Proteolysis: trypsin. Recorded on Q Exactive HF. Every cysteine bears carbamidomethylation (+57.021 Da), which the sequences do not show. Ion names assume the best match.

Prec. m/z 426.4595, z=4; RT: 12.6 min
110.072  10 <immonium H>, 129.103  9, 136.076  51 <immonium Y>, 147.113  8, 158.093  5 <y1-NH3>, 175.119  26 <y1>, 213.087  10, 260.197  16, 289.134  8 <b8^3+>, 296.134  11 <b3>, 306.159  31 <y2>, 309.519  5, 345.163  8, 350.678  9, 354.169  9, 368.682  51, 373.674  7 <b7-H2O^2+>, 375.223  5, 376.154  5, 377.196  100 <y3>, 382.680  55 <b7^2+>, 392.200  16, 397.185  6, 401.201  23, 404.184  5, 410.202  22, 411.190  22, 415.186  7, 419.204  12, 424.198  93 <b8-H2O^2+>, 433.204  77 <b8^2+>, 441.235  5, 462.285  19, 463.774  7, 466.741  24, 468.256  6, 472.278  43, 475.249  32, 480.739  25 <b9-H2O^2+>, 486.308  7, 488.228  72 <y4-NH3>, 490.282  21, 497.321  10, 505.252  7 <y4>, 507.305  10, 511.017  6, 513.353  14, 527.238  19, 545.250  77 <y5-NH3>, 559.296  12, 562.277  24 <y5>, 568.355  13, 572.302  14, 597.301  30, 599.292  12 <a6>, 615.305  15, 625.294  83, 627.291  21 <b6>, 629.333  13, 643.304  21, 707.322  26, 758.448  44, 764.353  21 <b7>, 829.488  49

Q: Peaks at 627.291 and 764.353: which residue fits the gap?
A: Spacing 137.062 -> histidine (H), residue mass 137.059.

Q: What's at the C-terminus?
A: Arginine (R)

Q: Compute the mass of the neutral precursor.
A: (m/z − 1.00728) × 4 = 1701.809 Da.

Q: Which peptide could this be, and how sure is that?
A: TGHAM[+15.9949]LHTLYGQAMR
Assignment confidence: 99%
Could also be: n/a

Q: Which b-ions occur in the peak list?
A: b3, b6, b7 and b8.